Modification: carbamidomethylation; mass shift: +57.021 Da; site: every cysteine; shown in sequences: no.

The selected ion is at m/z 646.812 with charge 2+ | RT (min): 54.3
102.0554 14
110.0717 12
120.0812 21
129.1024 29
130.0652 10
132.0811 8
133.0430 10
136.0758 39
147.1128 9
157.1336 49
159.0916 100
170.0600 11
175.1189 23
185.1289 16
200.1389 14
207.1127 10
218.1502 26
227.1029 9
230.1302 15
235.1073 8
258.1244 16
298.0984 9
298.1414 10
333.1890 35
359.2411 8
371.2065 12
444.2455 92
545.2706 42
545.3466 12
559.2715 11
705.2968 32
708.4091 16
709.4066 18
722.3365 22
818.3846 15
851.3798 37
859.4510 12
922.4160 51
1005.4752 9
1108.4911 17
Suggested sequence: AIWAEYDPEAK, very strong
Mods: none
Elemental formula: C60H85N13O19
Matched intensity: 65%
Bond coverage: 8 of 10
Protein match: Voltage-dependent L-type calcium channel subunit alpha-1S (Cacna1s, Q02789)
Measured neutral mass: 1291.609 Da
Fragment assignments: 159.0916 -> imm(W); 444.2455 -> y4; 922.4160 -> y8; 157.1336 -> a2; 136.0758 -> imm(Y); 851.3798 -> y7; 129.1024 -> y1-H2O; 218.1502 -> y2; 722.3365 -> y6; 1108.4911 -> y9; 185.1289 -> b2; 258.1244 -> internal WA; 230.1302 -> internal WA-CO; 200.1389 -> y2-H2O; 102.0554 -> imm(E); 371.2065 -> b3; 559.2715 -> y5; 298.1414 -> internal PEA; 147.1128 -> y1; 227.1029 -> internal PE

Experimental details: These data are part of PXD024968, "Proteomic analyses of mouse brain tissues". The biological material was derived from Mus musculus. The sample was digested using trypsin. Instrument: Q Exactive HF; fragmentation: HCD.